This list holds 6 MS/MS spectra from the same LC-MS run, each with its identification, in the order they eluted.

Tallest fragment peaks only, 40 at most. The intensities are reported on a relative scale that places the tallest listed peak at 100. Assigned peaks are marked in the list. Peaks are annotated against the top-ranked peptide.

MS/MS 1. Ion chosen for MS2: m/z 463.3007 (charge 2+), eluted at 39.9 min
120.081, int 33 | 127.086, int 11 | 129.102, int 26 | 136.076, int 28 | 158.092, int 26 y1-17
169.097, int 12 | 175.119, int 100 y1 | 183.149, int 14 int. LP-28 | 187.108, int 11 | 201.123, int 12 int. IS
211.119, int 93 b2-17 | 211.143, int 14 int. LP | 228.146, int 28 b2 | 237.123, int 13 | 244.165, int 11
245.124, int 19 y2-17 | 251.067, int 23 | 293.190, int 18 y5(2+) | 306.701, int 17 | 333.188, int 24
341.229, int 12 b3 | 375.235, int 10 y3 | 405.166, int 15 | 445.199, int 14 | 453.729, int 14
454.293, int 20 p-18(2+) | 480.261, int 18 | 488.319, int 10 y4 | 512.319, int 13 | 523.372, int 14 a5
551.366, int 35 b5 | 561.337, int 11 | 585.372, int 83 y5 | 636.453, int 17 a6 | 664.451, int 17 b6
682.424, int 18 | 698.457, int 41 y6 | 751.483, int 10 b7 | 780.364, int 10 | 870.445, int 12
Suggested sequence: ARLPIISR
Certainty: very strong
Close rivals: none close

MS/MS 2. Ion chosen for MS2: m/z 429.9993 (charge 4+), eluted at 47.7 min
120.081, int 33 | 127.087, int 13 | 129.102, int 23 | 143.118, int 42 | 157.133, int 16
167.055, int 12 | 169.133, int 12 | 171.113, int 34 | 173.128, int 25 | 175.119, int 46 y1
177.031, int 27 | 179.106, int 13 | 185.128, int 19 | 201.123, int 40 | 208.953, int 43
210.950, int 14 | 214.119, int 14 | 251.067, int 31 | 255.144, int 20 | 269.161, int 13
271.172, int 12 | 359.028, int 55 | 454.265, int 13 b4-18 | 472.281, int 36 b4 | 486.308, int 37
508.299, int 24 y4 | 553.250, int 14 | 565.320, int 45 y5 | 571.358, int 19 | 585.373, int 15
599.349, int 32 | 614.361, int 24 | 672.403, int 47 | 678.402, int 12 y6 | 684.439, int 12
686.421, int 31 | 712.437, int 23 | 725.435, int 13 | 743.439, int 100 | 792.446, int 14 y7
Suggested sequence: TEKIPVSAVNIGPVHR
Certainty: strong
Close rivals: none close

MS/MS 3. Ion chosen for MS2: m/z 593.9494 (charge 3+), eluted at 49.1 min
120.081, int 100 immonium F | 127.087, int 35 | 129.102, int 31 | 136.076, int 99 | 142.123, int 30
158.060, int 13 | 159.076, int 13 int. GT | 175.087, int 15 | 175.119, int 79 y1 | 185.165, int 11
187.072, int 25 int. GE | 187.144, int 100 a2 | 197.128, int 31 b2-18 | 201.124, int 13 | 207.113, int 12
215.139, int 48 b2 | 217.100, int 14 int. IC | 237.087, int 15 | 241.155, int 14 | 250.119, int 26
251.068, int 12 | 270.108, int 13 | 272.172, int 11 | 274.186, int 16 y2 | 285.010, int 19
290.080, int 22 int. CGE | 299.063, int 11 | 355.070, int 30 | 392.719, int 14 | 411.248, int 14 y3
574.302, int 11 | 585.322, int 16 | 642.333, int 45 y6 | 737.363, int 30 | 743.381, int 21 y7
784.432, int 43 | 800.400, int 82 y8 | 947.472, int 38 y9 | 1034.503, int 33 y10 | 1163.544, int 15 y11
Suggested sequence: ITICGEESFGTGSSHVR
Certainty: strong
Close rivals: none close

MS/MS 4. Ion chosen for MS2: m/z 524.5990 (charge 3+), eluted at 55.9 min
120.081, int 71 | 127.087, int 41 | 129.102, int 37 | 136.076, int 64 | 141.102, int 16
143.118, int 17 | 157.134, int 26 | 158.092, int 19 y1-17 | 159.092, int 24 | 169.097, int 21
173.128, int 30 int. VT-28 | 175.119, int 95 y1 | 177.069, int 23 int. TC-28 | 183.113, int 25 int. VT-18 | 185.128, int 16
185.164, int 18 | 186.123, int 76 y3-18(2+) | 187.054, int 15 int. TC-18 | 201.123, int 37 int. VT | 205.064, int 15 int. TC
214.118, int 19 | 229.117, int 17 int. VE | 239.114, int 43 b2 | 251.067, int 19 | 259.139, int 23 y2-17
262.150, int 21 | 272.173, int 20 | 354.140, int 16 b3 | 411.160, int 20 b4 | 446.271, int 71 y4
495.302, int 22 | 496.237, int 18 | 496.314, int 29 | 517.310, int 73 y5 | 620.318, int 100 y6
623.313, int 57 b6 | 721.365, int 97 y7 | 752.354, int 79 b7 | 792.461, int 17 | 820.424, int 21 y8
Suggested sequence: THDGLVEVTCAGLTR
Certainty: strong
Close rivals: none close

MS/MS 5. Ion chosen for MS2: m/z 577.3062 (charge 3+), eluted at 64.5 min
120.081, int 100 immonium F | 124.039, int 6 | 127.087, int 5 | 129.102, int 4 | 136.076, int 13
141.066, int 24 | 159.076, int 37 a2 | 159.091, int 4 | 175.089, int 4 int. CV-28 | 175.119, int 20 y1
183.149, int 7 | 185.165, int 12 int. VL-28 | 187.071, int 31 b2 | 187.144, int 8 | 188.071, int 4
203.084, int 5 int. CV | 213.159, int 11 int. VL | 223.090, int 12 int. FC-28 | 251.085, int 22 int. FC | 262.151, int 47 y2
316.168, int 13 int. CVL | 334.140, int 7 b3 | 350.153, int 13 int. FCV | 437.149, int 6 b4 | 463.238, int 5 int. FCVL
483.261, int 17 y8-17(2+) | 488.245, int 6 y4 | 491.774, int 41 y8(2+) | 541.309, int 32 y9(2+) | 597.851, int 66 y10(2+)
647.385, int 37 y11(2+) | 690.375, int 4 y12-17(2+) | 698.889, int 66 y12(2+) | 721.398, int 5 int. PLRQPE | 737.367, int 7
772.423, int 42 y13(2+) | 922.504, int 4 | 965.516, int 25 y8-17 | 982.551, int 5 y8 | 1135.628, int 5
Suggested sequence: GEFCVLVPLRQPESR
Certainty: strong
Close rivals: none close

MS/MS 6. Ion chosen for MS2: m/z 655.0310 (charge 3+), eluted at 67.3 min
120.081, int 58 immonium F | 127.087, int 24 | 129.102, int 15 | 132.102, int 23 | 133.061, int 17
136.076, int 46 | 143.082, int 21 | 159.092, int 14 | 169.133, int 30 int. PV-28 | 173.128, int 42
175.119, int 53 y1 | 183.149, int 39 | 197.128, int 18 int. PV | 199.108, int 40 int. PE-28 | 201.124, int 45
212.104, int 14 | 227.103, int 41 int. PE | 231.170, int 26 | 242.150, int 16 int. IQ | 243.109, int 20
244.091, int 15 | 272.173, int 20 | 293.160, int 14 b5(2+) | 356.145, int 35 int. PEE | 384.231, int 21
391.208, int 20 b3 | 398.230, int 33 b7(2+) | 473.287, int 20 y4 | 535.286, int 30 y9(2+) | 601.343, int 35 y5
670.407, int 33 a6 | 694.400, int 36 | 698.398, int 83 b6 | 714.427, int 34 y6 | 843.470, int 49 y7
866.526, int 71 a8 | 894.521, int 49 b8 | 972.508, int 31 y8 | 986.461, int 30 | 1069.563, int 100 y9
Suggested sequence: FSRPPIPVPEEIQANLR
Certainty: very strong
Close rivals: none close

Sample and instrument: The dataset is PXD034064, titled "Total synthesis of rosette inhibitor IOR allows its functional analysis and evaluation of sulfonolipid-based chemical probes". The proteins were cleaved with trypsin.